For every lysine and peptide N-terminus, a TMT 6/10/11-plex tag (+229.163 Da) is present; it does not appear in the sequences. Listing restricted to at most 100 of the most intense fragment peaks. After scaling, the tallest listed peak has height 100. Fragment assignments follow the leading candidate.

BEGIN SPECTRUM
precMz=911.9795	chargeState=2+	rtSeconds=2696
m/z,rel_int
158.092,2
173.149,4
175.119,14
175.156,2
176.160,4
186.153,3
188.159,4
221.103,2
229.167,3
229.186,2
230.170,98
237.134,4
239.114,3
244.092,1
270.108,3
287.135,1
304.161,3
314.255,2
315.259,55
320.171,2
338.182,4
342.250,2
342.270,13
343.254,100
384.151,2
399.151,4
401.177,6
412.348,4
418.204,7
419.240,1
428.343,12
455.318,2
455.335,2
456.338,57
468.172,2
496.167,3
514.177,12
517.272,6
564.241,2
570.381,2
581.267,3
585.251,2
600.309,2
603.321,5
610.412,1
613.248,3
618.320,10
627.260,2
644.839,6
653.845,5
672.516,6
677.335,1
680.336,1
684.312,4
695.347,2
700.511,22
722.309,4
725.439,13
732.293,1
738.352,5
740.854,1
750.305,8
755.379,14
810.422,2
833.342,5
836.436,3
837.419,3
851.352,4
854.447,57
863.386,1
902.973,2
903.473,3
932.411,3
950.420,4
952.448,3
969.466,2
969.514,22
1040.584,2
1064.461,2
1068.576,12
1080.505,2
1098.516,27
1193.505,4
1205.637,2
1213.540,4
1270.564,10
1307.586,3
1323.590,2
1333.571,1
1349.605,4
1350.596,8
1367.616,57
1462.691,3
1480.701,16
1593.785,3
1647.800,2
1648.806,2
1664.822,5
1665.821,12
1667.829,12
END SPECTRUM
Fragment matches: {"b1": 343.254, "tag ion": 230.170, "y12": 1367.616, "y7": 854.447, "b2": 456.338, "a1": 315.259, "y9": 1098.516, "b7": 969.514, "y13": 1480.701, "y6": 755.379, "y1": 175.119, "b5": 725.439, "a2": 428.343, "b8": 1068.576, "int. PGDED": 514.177, "y11": 1270.564, "y5": 618.320, "y12-NH3": 1350.596, "y3": 418.204, "y4": 517.272, "b10-H2O(2+)": 644.839, "y3-NH3": 401.177, "b9(2+)": 603.321, "y6-NH3": 738.352, "b10(2+)": 653.845, "y12-H2O": 1349.605, "int. VHT": 338.182, "y10": 1213.540, "y12(2+)": 684.312, "int. PGDE": 399.151, "int. VH": 237.134, "int. HT": 239.114, "y2": 304.161, "y13-H2O": 1462.691, "y7-NH3": 837.419, "parent-NH3(2+)": 903.473, "int. PGD": 270.108, "y7-H2O": 836.436, "y8-NH3": 952.448, "int. PGDEDV": 613.248, "y9-H2O": 1080.505, "parent-H2O(2+)": 902.973, "int. VHT-H2O": 320.171, "b9": 1205.637, "y8": 969.466, "y5-H2O": 600.309, "int. HT-H2O": 221.103, "a8": 1040.584, "y1-NH3": 158.092, "y2-NH3": 287.135, "b4": 610.412, "y13(2+)": 740.854, "int. NE": 244.092}
Match: ILPGDEDVHTVNER, 99%
PTMs: only the fixed ones
Formula: C75[13C]4H128N21[15N]O27
Error: +1.1 ppm
Bond coverage: 13 of 13
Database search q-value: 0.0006
Neutral mass: 1821.944 Da
Order not fixed by the main ion series: none

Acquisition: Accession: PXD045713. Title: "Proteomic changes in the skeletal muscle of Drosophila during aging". Biological source: Drosophila melanogaster. The sample: run type: fraction series; strain: w1118; material: thorax (skeletal muscle), male; mixed conditions: age 1 week and 8 weeks; fraction: 7. Digestion was done with trypsin. Measured on Orbitrap Fusion (HCD).